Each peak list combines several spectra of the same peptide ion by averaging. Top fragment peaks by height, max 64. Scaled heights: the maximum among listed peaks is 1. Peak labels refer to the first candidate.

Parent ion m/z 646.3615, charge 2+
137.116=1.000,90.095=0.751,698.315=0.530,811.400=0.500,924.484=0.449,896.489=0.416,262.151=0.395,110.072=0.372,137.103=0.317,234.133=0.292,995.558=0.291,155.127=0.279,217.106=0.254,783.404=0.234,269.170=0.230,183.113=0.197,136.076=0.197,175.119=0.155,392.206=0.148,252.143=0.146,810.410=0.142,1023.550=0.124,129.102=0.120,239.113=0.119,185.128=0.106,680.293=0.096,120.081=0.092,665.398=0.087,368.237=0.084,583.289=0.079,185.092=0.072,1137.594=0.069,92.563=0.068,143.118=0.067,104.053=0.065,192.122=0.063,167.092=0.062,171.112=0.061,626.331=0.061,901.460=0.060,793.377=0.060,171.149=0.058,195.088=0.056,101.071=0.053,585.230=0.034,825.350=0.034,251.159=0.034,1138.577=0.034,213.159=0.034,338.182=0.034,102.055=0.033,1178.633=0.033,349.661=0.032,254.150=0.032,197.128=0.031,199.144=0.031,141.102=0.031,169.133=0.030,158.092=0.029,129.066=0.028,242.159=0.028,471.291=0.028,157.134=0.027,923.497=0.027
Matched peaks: y1 +K(+8) = 155.127, y2 +N = 269.170, y3 +V = 368.237, y10 = 1178.633, b2 +LG = 171.112, b5 +MDR(+10) = 583.289, b6 +D = 698.315, b6 2+ = 349.661, b7 +I = 811.400, b8 +I = 924.484, b9 +V = 1023.550, b10 +N = 1137.594, y1-H2O = 137.116, y2-H2O = 251.159, y2-NH3 = 252.143, a2 = 143.118, a7 = 783.404, a8 = 896.489, a9 = 995.558, imm. M = 104.053
Candidates, best first:
* LGMDR(+10)DIIVNK(+8) (confident)
Modifications: a heavy SILAC label on R5 and a heavy SILAC label on K11 | Molecular formula: C42[13C]12H96N10[15N]6O17S | Theoretical neutral mass: 1290.7085 Da | Share of listed intensity explained: 49% | Order not fixed by the main ion series: M3-R5

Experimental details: The sample comes from Escherichia coli. The fragments were produced by HCD.